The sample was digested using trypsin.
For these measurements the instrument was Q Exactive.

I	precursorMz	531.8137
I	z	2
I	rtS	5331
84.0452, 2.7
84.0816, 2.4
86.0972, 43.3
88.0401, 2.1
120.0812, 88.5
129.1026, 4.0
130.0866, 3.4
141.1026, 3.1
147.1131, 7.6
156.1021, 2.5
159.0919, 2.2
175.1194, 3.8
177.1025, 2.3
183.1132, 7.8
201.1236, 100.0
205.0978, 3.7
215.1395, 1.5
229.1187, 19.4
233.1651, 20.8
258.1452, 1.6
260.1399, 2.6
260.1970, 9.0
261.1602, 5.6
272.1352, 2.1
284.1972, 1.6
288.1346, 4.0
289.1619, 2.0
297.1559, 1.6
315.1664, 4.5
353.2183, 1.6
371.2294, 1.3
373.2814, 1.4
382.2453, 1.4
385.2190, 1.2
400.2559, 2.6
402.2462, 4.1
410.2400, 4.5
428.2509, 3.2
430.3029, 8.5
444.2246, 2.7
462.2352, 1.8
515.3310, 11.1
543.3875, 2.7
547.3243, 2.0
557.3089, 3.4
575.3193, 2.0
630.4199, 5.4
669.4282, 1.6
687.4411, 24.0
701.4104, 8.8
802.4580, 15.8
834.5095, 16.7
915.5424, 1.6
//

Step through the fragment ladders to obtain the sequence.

Precursor m/z 531.8137 at 2+ works out to 1061.613 Da neutral mass.

y fragments, read from the C-terminus, starting with one water and one proton (19.018):
y1 147.1131: +128.0953 = K
y2 260.1970: +113.0839 = L/I
y3 373.2814: +113.0844 = L/I
y4 430.3029: +57.0215 = G
y5 543.3875: +113.0846 = L/I
y6 630.4199: +87.0324 = S
y7 687.4411: +57.0212 = G
y8 834.5095: +147.0684 = F
Whole peptide (MH+) minus the last y ion: 228.11 = possibly D + L/I, or E + V, or M + P

Combined: <gap 228.11>FGSLGLLK. These steps give only the mass of each gap. L is written for L/I.

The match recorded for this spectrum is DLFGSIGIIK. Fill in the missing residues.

DL accounts for the 228.11 gap (calc. 228.111).
Calculated mass 1061.612 Da; observed 1061.613 Da.

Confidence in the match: 0.99
Peak annotations: 84.0816 (imm. K-NH3), 86.0972 (imm. L/I), 88.0401 (a1), 120.0812 (imm. F), 129.1026 (y1-H2O), 130.0866 (y1-NH3), 147.1131 (y1), 177.1025 (internal FG-CO), 201.1236 (a2), 205.0978 (internal FG), 229.1187 (b2), 258.1452 (internal GSI), 260.1970 (y2), 284.1972 (internal IGI), 315.1664 (internal GSIG), 371.2294 (internal SIGI), 373.2814 (y3), 430.3029 (y4), 543.3875 (y5), 630.4199 (y6), 669.4282 (y7-H2O), 687.4411 (y7), 834.5095 (y8)
Likely also present: FLTWLLNR, charge 2, m/z 531.81; its peaks: 175.1194 (y1), 261.1602 (b2), 289.1619 (y2), 402.2462 (y3), 515.3310 (y4), 701.4104 (y5), 802.4580 (y6), 915.5424 (y7)